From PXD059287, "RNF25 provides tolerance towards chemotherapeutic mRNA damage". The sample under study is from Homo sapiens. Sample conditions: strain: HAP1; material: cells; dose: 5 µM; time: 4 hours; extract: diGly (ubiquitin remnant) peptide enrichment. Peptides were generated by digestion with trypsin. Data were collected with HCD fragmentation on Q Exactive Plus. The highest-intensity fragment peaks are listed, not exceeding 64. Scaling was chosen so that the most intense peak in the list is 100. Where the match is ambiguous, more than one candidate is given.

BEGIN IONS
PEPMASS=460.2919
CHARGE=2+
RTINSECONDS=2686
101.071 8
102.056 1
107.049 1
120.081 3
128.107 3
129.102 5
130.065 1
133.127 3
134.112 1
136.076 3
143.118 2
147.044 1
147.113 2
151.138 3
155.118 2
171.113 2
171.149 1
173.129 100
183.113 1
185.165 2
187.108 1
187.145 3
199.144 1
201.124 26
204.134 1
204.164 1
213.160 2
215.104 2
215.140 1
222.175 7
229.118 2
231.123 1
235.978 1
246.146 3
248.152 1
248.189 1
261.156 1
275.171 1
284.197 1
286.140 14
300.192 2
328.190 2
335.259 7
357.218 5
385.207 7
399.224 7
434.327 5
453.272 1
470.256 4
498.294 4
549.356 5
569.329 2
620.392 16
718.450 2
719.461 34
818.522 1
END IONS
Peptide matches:
1) TVVADVLAK[Label:2H(4)] (99%)
Modifications: a SILAC label on K9
Theoretical neutral mass: 918.5688 Da
Precursor error: +0.5 ppm
Matched intensity: 79%
Cleavages seen: 8 of 8
Source protein: Unconventional myosin-X (MYO10, Q9HD67)
Neutral mass: 918.569 Da
Order not shown by the fragments: none
Labelled peaks: 151.138 = y1+; 222.175 = y2+; 335.259 = y3+; 434.327 = y4+; 549.356 = y5+; 620.392 = y6+; 719.461 = y7+; 818.522 = y8+; 201.124 = b2+; 300.192 = b3+; 133.127 = y1-H2O+; 134.112 = y1-NH3+; 204.164 = y2-H2O+; 183.113 = b2-H2O+; 173.129 = a2+; 143.118 = int. VA-CO; 171.113 = int. VA; 171.149 = int. VV-CO; 185.165 = int. VL-CO; 187.108 = int. DV-CO; 199.144 = int. VV; 213.160 = int. VL; 215.104 = int. DV; 284.197 = int. VLA; 286.140 = int. VAD; 385.207 = int. VVAD; 399.224 = int. ADVL